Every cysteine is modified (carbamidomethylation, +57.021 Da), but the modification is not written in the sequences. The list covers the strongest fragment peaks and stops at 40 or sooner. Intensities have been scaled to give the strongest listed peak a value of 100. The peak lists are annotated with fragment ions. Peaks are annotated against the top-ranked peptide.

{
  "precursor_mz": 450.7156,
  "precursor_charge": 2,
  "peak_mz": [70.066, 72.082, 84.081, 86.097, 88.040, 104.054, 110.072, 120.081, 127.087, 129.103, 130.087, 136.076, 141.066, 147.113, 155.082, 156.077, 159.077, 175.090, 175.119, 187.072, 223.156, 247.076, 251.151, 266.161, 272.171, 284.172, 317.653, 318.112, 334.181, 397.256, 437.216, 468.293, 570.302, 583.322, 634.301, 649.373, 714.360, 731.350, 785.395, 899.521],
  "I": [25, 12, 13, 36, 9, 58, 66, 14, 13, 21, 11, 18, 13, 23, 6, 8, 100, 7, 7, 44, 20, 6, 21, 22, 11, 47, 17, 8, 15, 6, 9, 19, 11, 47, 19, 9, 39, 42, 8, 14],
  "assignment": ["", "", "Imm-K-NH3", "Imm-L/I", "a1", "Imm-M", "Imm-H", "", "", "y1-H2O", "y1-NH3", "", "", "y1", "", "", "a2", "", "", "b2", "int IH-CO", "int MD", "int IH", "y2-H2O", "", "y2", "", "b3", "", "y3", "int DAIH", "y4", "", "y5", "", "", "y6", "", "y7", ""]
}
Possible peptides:
1. DAMDAIHK (prob. 0.99)
Molecular formula: C37H61N11O13S
Monoisotopic mass: 899.4171 Da
Bonds covered: 7 of 7
Organism: Sordaria macrospora

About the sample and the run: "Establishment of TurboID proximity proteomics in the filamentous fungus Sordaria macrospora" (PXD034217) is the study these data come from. Sample from Sordaria macrospora. The sample: material: mycelium; medium: Sordaria Westergaard's medium with 50 nM biotin and 40 mg/L arginine; time: 4 days growth; treatment: biotin boost 10 µM, 30 min; extract: biotin affinity purification (Strep-Tactin). Proteins were subjected to digestion with trypsin. MS instrument: Q Exactive HF. Peaks come from MaxQuant's processed lists, in which most multiply charged fragments are given as 1+.